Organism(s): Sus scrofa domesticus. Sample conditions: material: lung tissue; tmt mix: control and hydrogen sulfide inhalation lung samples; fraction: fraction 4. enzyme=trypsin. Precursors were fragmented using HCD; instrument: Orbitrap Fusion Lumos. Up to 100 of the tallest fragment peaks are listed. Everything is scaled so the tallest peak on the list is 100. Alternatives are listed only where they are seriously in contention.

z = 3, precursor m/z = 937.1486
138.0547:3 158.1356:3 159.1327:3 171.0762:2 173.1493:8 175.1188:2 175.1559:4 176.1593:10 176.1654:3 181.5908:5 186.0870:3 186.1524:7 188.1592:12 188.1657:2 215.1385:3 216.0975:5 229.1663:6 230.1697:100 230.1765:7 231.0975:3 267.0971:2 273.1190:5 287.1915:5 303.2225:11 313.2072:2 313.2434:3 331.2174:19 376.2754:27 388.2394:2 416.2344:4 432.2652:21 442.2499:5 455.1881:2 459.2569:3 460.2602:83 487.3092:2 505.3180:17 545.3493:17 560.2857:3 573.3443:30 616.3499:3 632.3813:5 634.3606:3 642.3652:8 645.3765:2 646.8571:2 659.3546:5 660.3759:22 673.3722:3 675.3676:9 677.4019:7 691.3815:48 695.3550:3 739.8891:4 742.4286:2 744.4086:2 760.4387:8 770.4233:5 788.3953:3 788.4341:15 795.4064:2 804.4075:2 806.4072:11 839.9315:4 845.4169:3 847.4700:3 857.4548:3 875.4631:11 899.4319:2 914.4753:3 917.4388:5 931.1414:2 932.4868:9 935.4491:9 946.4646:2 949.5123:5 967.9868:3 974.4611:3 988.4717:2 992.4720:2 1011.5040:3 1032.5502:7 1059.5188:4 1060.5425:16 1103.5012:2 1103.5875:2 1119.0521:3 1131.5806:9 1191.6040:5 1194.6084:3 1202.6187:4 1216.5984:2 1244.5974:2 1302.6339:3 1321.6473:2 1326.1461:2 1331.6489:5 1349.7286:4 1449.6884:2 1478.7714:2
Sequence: (tmt)-TEISQSGQAAEEGK(tmt)EDGEEK(tmt)
Reliability: very strong
Elemental formula: C108[13C]12H196N27[15N]3O46
Calculated mass: 2808.4234 Da
Mass error: +0.2 ppm
Bond coverage: 19 of 19
Precursor neutral mass: 2808.424 Da
Labelled peaks: 186.0870 is int(GQ), 216.0975 is int(SQ), 230.1697 is whole tag, 273.1190 is int(QSG), 303.2225 is a1, 331.2174 is b1, 376.2754 is y1, 432.2652 is a2, 442.2499 is b2-H2O, 460.2602 is b2, 487.3092 is y2-H2O, 505.3180 is y2, 545.3493 is a3, 573.3443 is b3, 616.3499 is y3-H2O, 632.3813 is a4, 634.3606 is y3, 642.3652 is b4-H2O, 646.8571 is y7^2+, 659.3546 is int(GK(tmt)ED), 660.3759 is b4, 673.3722 is y4-H2O, 675.3676 is y8^2+, 691.3815 is y4, 739.8891 is y9^2+, 760.4387 is a5, 770.4233 is b5-H2O, 788.3953 is y5-H2O, 788.4341 is b5, 795.4064 is y10-H2O^2+, 804.4075 is y10^2+, 806.4072 is y5, 839.9315 is y11^2+, 847.4700 is a6, 857.4548 is b6-H2O, 875.4631 is b6, 914.4753 is b7-H2O, 917.4388 is y6-H2O, 931.1414 is p-H2O^3+, 932.4868 is b7, 935.4491 is y6, 967.9868 is y14^2+, 1011.5040 is y15^2+, 1032.5502 is a8, 1060.5425 is b8, 1103.5875 is a9, 1119.0521 is y17^2+, 1131.5806 is b9, 1202.6187 is b10, 1349.7286 is y8, 1478.7714 is y9